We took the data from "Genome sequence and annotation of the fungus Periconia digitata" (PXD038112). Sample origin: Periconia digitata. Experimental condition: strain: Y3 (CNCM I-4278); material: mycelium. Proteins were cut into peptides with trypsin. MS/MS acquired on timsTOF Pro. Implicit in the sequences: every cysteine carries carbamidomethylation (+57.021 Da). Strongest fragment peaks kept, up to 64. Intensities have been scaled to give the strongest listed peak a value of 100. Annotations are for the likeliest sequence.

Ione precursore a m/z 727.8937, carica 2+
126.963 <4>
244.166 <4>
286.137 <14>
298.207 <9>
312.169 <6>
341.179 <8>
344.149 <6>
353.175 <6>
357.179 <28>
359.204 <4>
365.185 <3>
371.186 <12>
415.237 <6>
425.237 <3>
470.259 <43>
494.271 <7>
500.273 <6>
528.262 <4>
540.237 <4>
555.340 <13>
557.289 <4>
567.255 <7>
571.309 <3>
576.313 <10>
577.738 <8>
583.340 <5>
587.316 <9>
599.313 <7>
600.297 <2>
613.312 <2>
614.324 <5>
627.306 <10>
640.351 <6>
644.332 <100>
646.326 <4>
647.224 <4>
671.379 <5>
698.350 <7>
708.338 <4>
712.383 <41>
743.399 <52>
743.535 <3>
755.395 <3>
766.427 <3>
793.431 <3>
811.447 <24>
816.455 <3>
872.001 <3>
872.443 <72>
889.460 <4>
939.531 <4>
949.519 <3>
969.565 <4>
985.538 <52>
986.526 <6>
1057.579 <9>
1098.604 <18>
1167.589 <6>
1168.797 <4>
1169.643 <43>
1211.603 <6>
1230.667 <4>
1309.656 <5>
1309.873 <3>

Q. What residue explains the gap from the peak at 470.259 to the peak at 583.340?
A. It works out to 113.081, which fits leucine or isoleucine (L/I) (residue mass 113.084).

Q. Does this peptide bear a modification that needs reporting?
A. No reportable modification.

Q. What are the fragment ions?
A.
| m/z | ion |
|---|---|
| 244.166 | y2 |
| 286.137 | b3 |
| 341.179 | y3-NH3 |
| 357.179 | b4 |
| 470.259 | b5 |
| 500.273 | y5 |
| 576.313 | y12-H2O++ |
| 583.340 | b6 |
| 587.316 | y6 |
| 627.306 | y7-NH3 |
| 644.332 | y7 |
| 712.383 | b7 |
| 743.399 | y8 |
| 793.431 | b8-H2O |
| 811.447 | b8 |
| 872.443 | y9 |
| 985.538 | y10 |
| 1098.604 | y11 |
| 1169.643 | y12 |
| 1211.603 | b13 |

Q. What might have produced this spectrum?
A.
* DAVALLEVGSAANPK: 99%

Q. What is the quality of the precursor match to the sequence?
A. By calculation the m/z is 727.8961, which means an error of -3.3 ppm.